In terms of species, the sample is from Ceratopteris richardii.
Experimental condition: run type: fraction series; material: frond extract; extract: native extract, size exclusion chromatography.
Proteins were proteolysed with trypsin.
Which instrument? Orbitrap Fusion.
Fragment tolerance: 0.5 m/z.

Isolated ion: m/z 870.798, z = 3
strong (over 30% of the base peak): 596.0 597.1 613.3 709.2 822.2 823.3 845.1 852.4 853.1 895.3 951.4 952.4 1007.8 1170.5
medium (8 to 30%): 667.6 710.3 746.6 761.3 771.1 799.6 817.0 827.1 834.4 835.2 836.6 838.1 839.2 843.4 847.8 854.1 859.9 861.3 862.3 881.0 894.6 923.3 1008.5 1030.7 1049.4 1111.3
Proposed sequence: GYAGEEQLAEALTGADLVIIPAGVPR
Certainty: low
Matched peaks:
y6: 596.0
b13++: 667.6
y7: 709.2
y7 iso1: 710.3
y15++: 746.6
y8: 822.2
b17++: 845.1
b18++: 895.3
b19++: 951.4
b20++: 1007.8
b23-H2O++: 1111.3
b24++: 1170.5